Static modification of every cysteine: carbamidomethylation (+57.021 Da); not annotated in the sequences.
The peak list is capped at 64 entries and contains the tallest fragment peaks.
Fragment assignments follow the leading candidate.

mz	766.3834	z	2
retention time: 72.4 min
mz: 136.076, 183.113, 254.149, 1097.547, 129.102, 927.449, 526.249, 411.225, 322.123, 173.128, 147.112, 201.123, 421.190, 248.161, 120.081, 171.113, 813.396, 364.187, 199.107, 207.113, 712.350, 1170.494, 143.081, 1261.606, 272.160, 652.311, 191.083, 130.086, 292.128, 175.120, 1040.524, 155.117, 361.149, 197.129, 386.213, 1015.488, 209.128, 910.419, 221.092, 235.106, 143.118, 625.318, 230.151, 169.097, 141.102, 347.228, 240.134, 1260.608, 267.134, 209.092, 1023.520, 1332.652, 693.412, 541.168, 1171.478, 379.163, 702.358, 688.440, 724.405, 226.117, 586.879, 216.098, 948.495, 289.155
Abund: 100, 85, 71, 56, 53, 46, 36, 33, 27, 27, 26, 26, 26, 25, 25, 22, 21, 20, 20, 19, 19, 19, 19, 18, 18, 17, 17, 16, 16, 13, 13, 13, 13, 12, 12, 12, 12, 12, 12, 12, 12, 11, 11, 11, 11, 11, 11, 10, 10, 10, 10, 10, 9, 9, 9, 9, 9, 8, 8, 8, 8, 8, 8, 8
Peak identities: y1 +K 147.112; y2 +T 248.161; y3 +Y 411.225; y4 +D 526.249; y5 +V 625.318; y6 +S 712.350; y7 +T 813.396; y8 +N 927.449; y9 +L 1040.524; y10 +G 1097.547; y11 +Y 1260.608; b2 +LS 201.123; b3 +A 272.160; y1-18 129.102; y1-17 130.086; y2-18 230.151; y8-17 910.419; b2-18 183.113; b3-18 254.149; a2 173.128; int(GL-28) 143.118; int(GL) 171.113; int(AY-28) 207.113; int(NT) 216.098; int(YG) 221.092; int(AY) 235.106; int(AYG) 292.128; int(SAYG) 379.163; Y immonium 136.076
Call: LSAYGLNTSVDYTK [99%]
Mods: none; Elemental formula: C68H106N16O24; Theoretical neutral mass: 1530.7566 Da; Mass error: -2.8 ppm; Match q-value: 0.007; Observed mass: 1530.752 Da; Order not shown by the fragments: L1-S2

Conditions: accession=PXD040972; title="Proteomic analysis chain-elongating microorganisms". Sample conditions: organism: Clostridium kluyveri-dominated enrichment culture; material: cell pellet; medium: mineral medium. Protein digestion was performed with trypsin. Data were collected with HCD fragmentation on Q Exactive.